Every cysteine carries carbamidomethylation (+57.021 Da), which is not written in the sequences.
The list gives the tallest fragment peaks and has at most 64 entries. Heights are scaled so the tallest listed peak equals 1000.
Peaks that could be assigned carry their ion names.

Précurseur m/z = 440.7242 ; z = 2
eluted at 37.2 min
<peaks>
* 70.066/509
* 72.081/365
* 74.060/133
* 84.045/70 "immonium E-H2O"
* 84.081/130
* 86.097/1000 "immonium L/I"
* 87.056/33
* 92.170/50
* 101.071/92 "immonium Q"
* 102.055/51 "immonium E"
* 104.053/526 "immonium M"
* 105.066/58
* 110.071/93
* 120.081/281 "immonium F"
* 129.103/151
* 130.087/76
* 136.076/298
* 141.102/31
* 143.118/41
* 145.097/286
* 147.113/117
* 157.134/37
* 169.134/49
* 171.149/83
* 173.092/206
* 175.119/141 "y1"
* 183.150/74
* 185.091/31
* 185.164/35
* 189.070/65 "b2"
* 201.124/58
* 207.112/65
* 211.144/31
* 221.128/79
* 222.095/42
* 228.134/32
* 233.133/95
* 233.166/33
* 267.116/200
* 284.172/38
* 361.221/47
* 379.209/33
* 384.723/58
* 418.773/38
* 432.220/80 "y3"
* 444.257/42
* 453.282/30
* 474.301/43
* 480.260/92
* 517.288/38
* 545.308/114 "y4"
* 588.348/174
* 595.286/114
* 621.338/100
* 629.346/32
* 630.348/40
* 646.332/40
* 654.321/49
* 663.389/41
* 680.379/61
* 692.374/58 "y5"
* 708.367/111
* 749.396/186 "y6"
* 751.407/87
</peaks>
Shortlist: {"MGFIQER": 0.75, "something unlisted": 0.25}
Neutral mass: 879.434 Da

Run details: This sample is of Mus musculus origin. Proteolysis: trypsin. Fragmentation: HCD; instrument: Q Exactive.